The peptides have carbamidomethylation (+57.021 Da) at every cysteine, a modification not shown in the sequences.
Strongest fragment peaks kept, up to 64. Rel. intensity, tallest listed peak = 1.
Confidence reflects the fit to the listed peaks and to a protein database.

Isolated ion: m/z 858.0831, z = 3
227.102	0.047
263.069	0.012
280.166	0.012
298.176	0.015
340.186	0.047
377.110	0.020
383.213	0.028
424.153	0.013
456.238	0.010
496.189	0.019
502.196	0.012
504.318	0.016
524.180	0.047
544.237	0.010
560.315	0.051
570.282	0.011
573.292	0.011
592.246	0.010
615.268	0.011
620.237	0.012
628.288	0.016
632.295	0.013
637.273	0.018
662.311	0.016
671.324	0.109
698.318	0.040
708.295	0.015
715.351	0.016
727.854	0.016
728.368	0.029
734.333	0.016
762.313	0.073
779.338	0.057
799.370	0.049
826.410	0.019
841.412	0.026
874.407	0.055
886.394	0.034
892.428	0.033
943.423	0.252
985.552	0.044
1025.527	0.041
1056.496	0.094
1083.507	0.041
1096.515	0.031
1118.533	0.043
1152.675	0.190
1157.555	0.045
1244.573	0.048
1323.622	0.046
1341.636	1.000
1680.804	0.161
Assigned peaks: {"383.213": "y3", "698.318": "y6", "799.370": "y7", "886.394": "y8", "943.423": "y9", "1056.496": "y10", "1157.555": "y11", "1244.573": "y12", "1341.636": "y13", "671.324": "y13^2", "727.854": "y14^2", "1680.804": "y16", "263.069": "b2", "377.110": "b3", "524.180": "b4", "637.273": "b5", "708.295": "b6", "779.338": "b7", "892.428": "b8", "1118.533": "b10", "570.282": "y11-18^2", "1323.622": "y13-18", "662.311": "y13-18^2", "620.237": "b5-17", "762.313": "b7-17", "874.407": "b8-18", "496.189": "a4", "227.102": "int. PE", "280.166": "int. IPS-18", "298.176": "int. IPS", "340.186": "int. IPE"}
Suggested sequence: M[+15.9949]DNFLAAIPEIPSTLGSTAEDAHR (0.99)
Formula: C110H174N30O39S
Calculated mass: 2571.2275 Da
Mass error: -0.0 ppm
Intensity explained: 80%
Bonds covered: 17 of 23
Protein: Arginine biosynthesis protein (A6XGV4)

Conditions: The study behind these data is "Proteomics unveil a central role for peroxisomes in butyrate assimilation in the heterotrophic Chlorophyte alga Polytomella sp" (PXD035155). Taxonomy: Polytomella sp. SAG 198.80. The study asks which metabolic pathways let the non-photosynthetic green alga Polytomella sp. assimilate butyrate, a volatile fatty acid found in dark fermentation effluents. Cells were grown on acetate or butyrate at 1 gC/L, sampled in exponential phase and compared by label-free quantitative proteomics, with three biological replicates per carbon source. Experimental condition: strain: SAG 198.80; material: cells; medium: HAP medium with acetate (1 gC/L); time: exponential growth phase. The peptides come from proteins digested with trypsin. For these measurements the instrument was Q Exactive HF.